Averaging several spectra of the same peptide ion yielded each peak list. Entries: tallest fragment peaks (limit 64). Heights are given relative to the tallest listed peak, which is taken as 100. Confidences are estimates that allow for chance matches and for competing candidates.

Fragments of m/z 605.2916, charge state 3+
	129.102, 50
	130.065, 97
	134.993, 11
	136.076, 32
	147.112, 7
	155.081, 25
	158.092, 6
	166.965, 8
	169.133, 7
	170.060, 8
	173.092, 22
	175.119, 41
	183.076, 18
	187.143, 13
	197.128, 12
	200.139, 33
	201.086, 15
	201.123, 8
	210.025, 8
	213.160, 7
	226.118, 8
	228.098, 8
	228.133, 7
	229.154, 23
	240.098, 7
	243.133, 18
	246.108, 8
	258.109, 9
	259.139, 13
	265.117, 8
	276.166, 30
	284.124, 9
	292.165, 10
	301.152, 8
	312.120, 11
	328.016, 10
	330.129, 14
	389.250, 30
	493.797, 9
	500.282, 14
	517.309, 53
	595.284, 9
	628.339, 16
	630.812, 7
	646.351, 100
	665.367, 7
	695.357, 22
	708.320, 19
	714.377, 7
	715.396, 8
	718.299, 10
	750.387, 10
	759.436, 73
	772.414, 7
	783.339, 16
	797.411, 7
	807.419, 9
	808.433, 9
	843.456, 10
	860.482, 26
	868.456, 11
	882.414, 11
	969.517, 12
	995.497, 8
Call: EAEYK(diox)DWTIEQITR, probability 99%
Modifications: dioxidation on K5
Monoisotopic mass: 1812.8530 Da
Bonds covered: 9 of 13
Source protein: Tryptophanase (tnaA, P0A853)
Taxon: Escherichia coli
Explained peaks: [(175.12, "y1"), (276.17, "y2"), (389.25, "y3"), (517.31, "y4"), (646.35, "y5"), (759.44, "y6"), (860.48, "y7"), (201.09, "b2"), (330.13, "b3"), (158.09, "y1-NH3"), (259.14, "y2-NH3"), (500.28, "y4-NH3"), (628.34, "y5-H2O"), (843.46, "y7-NH3"), (183.08, "b2-H2O"), (312.12, "b3-H2O"), (173.09, "a2"), (240.10, "internal-EQ-H2O"), (243.13, "internal-IE"), (258.11, "internal-EQ"), (136.08, "immonium Y")]

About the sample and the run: Species sampled: Escherichia coli. Fragmentation by HCD.